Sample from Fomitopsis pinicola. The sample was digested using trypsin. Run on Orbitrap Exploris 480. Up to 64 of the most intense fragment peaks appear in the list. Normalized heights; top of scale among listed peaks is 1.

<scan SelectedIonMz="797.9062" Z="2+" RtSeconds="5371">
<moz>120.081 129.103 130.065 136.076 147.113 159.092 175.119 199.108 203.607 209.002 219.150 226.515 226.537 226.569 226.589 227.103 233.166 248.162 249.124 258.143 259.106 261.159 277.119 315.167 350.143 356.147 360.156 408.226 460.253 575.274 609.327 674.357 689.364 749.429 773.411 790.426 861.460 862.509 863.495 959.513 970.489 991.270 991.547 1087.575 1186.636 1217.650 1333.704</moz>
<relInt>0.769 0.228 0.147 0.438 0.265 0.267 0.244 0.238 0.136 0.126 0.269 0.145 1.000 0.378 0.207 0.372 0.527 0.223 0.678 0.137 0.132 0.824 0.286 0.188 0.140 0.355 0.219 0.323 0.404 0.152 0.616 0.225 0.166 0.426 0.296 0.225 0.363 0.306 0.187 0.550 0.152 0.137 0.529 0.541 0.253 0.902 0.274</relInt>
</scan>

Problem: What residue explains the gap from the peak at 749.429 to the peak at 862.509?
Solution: The gap equals 113.080 and corresponds to leucine or isoleucine (L/I), which has a residue mass of 113.084.

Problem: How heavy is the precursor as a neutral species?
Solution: From (m/z − 1.00728) × 2 we get 1593.798 Da.

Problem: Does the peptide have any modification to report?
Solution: Nope.

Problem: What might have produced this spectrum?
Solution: {"EFTPEEISAMVLTK": "very high"}

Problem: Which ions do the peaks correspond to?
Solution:
mz,ion
1217.65,y11
120.08,imm(F)
249.12,a2
609.33,y11++
991.55,y9
749.43,y7
356.15,internal PEE
862.51,y8
277.12,b2
147.11,y1
129.10,y1-H2O
248.16,y2
360.16,b3-H2O
259.11,b2-H2O
Apparently also in the isolation window: FIFVQSVVVDGLDR (2+, m/z 797.44): y1 175.12, b2 261.16, b3 408.23, y4 460.25, y9 959.51, y10 1087.58